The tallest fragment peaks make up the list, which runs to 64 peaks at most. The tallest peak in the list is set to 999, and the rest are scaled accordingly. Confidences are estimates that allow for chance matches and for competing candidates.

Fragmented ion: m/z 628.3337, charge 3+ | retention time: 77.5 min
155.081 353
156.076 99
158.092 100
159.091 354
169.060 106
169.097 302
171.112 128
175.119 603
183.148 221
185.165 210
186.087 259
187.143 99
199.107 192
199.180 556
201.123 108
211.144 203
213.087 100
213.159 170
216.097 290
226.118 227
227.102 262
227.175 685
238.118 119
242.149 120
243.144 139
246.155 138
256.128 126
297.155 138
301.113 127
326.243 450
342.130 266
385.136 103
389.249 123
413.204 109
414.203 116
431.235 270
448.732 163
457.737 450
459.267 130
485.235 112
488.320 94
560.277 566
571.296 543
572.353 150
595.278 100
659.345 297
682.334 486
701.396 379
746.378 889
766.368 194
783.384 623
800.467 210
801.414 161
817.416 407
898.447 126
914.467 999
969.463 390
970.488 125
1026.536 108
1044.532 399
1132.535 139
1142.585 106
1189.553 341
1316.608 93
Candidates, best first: {"LIVIQGDTEPASVEQQR": "99%"}
Modifications: none
Chemical formula: C80H135N23O29
Mass error: -0.2 ppm
Explained intensity: 42%
Cleavages seen: 10 of 16
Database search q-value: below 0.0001
Residues whose order the peaks leave open: I4-Q5, G6-E9
Labelled peaks: 914.467 -> y8, 746.378 -> y6, 227.175 -> b2, 175.119 -> y1, 560.277 -> y4, 199.180 -> a2, 457.737 -> y8 2+, 326.243 -> b3, 817.416 -> y7, 659.345 -> y5, 431.235 -> y3, 448.732 -> y8-H2O 2+, 301.113 -> internal QGD, 256.128 -> internal PAS, 238.118 -> internal PAS-H2O, 485.235 -> internal VEQQ, 158.092 -> y1-NH3, 1316.608 -> y12
Likely interfering peptide: GPAQAGTLGYWTGQNHAR (3+), giving 155.081 -> b2, 226.118 -> b3, 246.155 -> y2, 682.334 -> y6, 783.384 -> y7, 969.463 -> y8, 1189.553 -> y10

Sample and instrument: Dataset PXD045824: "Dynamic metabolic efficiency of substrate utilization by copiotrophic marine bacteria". Organisms in this study: Alteromonas macleodii and Ruegeria pomeroyi DSS-3. Proteins were proteolysed with trypsin. Instrument = Orbitrap Fusion.